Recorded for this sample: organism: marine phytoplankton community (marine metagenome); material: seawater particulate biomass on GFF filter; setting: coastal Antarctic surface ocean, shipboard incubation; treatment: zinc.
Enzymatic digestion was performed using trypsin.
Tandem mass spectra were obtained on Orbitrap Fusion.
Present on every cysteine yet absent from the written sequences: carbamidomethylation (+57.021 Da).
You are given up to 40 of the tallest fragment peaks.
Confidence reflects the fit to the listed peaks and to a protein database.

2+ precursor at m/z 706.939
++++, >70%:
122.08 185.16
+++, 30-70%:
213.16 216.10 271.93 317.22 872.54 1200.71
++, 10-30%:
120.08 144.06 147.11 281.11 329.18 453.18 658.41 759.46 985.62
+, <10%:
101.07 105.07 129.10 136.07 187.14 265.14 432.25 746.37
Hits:
#1 IVSQLLTLLDGLK | almost certain
Monoisotopic mass: 1411.8650 Da | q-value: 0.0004
Peak annotations: 101.07 -> Q immonium, 129.10 -> y(1)-H2O, 147.11 -> y(1), 185.16 -> a(2), 213.16 -> b(2), 216.10 -> int(SQ), 317.22 -> y(3), 329.18 -> int(SQL), 432.25 -> y(4), 658.41 -> y(6), 759.46 -> y(7), 872.54 -> y(8), 985.62 -> y(9), 1200.71 -> y(11)